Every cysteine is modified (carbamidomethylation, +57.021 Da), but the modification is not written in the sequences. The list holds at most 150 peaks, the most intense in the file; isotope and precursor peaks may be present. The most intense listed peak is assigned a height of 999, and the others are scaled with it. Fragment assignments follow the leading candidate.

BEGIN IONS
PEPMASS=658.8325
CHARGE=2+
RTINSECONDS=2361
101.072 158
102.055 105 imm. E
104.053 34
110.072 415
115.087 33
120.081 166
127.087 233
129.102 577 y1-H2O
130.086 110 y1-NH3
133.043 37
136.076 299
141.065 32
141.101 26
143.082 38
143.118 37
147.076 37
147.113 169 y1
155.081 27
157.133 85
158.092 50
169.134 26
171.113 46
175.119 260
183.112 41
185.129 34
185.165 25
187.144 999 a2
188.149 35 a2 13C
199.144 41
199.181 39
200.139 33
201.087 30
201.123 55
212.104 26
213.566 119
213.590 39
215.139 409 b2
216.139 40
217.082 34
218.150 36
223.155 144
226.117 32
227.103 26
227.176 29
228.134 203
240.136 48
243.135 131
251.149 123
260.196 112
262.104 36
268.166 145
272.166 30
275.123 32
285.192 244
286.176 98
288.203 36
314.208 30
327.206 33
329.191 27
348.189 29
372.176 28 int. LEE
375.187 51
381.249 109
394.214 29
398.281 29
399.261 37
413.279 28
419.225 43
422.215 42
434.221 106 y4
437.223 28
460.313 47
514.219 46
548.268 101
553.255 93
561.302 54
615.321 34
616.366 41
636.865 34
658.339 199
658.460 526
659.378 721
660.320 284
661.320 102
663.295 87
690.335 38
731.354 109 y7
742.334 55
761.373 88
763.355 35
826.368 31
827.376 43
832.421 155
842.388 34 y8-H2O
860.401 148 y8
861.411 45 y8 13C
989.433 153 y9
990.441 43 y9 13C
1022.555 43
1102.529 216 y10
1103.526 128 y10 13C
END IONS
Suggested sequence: TILEEAPESAEK [high]
Formula: C56H93N13O23 | Theoretical neutral mass: 1315.6507 Da | Precursor error: -0.2 ppm | Matched intensity: 31% | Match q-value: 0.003 | Organism: Dreissena polymorpha | Residues the ladder does not order: T1-I2, A6-E8, S9-E11

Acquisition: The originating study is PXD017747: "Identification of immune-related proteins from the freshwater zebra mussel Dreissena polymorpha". The sample derives from Dreissena polymorpha. Protease used: trypsin. MS instrument: Q Exactive HF.